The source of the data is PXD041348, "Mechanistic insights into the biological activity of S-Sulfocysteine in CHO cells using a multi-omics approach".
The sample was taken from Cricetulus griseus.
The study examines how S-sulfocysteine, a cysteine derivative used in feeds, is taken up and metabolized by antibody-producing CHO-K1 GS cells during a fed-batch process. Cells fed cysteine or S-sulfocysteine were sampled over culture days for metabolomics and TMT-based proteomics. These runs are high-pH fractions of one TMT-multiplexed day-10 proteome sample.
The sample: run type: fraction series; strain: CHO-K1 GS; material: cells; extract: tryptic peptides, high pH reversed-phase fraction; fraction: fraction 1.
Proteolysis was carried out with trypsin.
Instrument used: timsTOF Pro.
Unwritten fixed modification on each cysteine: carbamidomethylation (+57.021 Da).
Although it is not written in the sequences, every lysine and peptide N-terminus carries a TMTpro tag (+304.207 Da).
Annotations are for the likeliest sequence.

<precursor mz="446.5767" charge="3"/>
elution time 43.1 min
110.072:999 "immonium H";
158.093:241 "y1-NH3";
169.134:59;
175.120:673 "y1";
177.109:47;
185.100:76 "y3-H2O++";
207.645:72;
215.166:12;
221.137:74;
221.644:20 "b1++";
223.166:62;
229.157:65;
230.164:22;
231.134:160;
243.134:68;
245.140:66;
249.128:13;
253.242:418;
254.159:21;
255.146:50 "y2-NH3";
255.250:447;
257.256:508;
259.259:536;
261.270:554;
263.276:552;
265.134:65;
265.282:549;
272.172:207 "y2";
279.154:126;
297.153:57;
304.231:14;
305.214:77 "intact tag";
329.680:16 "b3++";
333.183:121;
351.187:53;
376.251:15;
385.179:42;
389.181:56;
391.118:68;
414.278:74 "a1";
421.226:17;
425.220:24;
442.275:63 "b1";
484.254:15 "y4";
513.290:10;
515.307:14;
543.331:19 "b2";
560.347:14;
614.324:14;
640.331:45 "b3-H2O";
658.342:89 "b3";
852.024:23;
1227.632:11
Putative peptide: HTDPVPDPR (confident)
Mods: only the fixed ones
Cleavages seen: 6 of 8
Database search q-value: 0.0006
Measured neutral mass: 1336.708 Da
Residues whose order the peaks leave open: P4-V5, P6-D7